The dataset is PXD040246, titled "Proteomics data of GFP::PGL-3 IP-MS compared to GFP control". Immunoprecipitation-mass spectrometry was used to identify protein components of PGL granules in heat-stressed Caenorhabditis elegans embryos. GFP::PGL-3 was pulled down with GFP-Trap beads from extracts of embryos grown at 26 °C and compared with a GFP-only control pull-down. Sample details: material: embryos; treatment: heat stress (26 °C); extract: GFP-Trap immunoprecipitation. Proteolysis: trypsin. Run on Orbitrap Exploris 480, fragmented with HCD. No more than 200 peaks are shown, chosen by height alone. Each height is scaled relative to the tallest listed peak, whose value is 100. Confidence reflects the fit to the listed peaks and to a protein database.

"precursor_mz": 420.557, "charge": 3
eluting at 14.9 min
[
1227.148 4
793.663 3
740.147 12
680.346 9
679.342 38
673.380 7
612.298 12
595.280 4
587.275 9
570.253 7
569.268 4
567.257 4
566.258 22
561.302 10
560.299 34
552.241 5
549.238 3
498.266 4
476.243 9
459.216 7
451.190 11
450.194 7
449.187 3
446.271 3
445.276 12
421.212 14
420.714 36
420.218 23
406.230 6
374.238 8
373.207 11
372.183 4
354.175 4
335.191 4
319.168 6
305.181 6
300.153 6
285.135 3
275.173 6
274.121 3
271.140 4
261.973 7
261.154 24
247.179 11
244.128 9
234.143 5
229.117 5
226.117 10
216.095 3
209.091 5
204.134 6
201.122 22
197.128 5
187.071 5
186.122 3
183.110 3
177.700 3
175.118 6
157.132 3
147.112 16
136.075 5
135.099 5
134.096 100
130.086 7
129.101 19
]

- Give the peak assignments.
  560.299 -> y5, 261.154 -> y2, 129.101 -> y1-H2O, 147.112 -> y1, 445.276 -> y4, 226.117 -> b2-H2O, 561.302 -> y5 iso1, 587.275 -> b5, 244.128 -> b2, 374.238 -> y3, 130.086 -> y1-NH3, 570.253 -> b5-NH3, 673.380 -> y6, 459.216 -> b4, 300.153 -> int IDA, 569.268 -> b5-H2O, 372.183 -> b3, 354.175 -> b3-H2O, 285.135 -> b5-H2O²⁺

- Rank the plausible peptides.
  DKQSQIDAINK
Reliability: 99%
Lower-ranked matches: -